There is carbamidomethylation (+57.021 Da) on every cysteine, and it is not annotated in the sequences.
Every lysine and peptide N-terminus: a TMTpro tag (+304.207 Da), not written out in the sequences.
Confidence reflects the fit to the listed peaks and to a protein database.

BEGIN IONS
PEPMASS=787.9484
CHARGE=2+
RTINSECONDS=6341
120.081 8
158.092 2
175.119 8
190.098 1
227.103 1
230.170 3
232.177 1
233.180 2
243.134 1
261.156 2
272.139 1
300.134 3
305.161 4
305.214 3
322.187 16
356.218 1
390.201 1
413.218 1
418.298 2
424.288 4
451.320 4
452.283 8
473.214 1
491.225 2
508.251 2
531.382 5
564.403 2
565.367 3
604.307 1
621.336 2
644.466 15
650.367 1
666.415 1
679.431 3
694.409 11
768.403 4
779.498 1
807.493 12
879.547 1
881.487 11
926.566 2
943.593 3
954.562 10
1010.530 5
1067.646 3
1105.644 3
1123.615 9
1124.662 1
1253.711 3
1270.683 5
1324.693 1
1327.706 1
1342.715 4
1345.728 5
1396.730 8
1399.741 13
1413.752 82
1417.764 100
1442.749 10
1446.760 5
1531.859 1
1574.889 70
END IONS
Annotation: imm. F 120.081 | y1-NH3 158.092 | y1 175.119 | y2-NH3 305.161 | tag ion 305.214 | y2 322.187 | int. LEL 356.218 | int. ELF 390.201 | a1 424.288 | b1 452.283 | y4-NH3 491.225 | y4 508.251 | b2 565.367 | y5-NH3 604.307 | y5 621.336 | a3 666.415 | b3 694.409 | y6 768.403 | a4 779.498 | b4 807.493 | y7 881.487 | a5 926.566 | b5 954.562 | y8 1010.530 | b6 1067.646 | y9 1123.615 | b7 1124.662 | b8 1253.711 | precursor 1574.889
Possible identities:
  FLELFLGEFR (0.99)
Modified residues: only the fixed ones | Chemical formula: C71[13C]7H116N14[15N]2O18 | Cleavages seen: 9 of 9 | Order taken from the database: none

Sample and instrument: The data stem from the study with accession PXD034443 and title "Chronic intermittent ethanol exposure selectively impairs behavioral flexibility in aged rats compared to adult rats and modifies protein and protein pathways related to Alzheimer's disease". The sample comes from Rattus norvegicus. Young adult (8 weeks) and aged (70 weeks) rats received ethanol or water by gavage every other day ten times, then were tested for spatial memory and behavioral flexibility. Hippocampal proteomes and phosphoproteomes were compared between ethanol- and water-treated rats within each age group using TMTpro multiplexing, with one plex per age group fractionated into many runs. Sample conditions: material: hippocampus; time: aged (70 weeks old at start); tmt mix: ethanol gavage and water gavage rats; fraction: 24. Proteolysis was carried out with trypsin. The instrument used was Q Exactive HF.